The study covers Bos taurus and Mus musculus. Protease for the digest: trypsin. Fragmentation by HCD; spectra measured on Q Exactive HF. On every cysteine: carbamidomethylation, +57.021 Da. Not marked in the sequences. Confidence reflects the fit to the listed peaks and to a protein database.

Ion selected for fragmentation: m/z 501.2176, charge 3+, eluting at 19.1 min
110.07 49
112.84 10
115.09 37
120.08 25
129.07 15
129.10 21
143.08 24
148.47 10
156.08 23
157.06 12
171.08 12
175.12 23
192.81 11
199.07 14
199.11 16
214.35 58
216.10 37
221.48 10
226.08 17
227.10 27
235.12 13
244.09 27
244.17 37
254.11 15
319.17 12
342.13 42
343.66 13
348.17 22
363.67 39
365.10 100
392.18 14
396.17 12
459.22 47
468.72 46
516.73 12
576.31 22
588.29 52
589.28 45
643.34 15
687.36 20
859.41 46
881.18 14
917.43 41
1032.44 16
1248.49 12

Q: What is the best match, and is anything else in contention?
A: NEPEDPEDKEGSR
Estimated probability: 0.99

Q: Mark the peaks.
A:
- y1, 175.12
- a2, 216.10
- b2-H2O, 226.08
- b2, 244.09
- y3, 319.17
- internal PED, 342.13
- y8++, 459.22
- y9++, 516.73
- y5, 576.31
- y8, 917.43
- y9, 1032.44